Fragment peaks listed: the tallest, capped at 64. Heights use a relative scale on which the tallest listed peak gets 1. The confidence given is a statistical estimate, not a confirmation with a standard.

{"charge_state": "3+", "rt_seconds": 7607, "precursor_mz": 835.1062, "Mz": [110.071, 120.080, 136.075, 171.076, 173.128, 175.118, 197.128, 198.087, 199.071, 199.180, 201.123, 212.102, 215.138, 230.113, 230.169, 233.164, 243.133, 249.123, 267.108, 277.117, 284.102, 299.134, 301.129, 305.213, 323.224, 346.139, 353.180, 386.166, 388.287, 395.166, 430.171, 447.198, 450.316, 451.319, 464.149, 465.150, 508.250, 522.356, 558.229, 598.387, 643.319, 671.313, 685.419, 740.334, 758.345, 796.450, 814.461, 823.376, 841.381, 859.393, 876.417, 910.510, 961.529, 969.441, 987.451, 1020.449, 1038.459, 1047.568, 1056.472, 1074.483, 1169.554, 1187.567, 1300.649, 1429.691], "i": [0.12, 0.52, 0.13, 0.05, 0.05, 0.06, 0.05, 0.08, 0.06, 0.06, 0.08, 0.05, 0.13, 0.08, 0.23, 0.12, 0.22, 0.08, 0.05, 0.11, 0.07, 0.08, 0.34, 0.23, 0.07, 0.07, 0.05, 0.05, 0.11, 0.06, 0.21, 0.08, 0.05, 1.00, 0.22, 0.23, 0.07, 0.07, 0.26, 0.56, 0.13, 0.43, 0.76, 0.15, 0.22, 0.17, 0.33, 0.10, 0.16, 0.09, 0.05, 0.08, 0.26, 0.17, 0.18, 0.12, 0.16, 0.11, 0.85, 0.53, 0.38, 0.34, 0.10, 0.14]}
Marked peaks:
imm H	110.071
imm F	120.080
imm Y	136.075
LS-CO internal	173.128
LS internal	201.123
TQ-H2O internal	212.102
IE-CO internal	215.138
TQ internal	230.113
IE internal	243.133
FE-CO internal	249.123
HE internal	267.108
FE internal	277.117
b2	301.129
tag ion	305.213
HEQ internal	395.166
b3	430.171
y1	451.319
HEQL internal	508.250
b4	558.229
y2	598.387
a5	643.319
b5	671.313
y3	685.419
b6-H2O	740.334
b6	758.345
y4-H2O	796.450
y4	814.461
b7-H2O	841.381
b7	859.393
y5	961.529
b8-H2O	969.441
b8	987.451
b9-H2O	1056.472
b9	1074.483
b10-H2O	1169.554
b10	1187.567
b11	1300.649
b12	1429.691
Matches:
  YHEQLSTQSLIELFESFK[TMTpro] 99%
Modifications: a TMTpro tag on K18 | Error: +0.0 ppm | Matched intensity: 80% | Backbone bonds with an ion: 16 of 17 | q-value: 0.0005

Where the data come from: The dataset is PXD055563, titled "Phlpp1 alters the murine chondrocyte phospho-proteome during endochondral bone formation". Species of origin: Mus musculus. Sample details: material: chondrocytes; extract: total protein (unenriched); fraction: 12. The digesting enzyme was trypsin. The instrument used was Orbitrap Fusion Lumos.